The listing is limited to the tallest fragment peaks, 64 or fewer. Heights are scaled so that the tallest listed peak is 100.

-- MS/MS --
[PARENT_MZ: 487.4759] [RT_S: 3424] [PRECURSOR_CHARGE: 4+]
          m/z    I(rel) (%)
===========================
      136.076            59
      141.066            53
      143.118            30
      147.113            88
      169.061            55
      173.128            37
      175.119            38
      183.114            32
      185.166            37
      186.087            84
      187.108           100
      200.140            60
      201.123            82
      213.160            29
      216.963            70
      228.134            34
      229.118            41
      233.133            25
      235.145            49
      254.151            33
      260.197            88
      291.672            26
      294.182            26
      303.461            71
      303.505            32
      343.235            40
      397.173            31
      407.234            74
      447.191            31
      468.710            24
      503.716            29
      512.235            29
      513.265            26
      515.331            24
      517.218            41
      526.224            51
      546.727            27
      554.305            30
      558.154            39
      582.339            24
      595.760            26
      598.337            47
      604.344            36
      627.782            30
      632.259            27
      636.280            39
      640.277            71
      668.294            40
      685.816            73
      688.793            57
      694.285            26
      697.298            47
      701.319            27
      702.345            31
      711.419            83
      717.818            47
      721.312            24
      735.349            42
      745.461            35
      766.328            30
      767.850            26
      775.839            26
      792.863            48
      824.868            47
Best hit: ANLDVVDQASIDNFM[+15.9949]IK, carrying a calcium ion in place of two protons (+37.947 Da) at an undetermined site [fairly confident]
Protein: Enolase (Eno, P15007)
Taxon: Drosophila melanogaster
Measured neutral mass: 1945.874 Da
Ion assignments: 147.113 = y1 | 169.061 = b2-NH3 | 186.087 = b2 | 260.197 = y2 | 343.235 = y3-CH4SO | 397.173 = b4-NH3 | 407.234 = y3 | 513.265 = b5 | 554.305 = y4 | 604.344 = y5-CH4SO | 668.294 = y11^2 | 685.816 = y12-CH4SO^2 | 717.818 = y12^2 | 792.863 = y14-CH4SO^2 | 824.868 = y14^2

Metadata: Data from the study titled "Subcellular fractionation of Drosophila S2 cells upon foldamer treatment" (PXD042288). Organism of origin: Drosophila melanogaster. The enzyme used for digestion was trypsin. The spectra come from Q Exactive HF, and fragmentation was by HCD.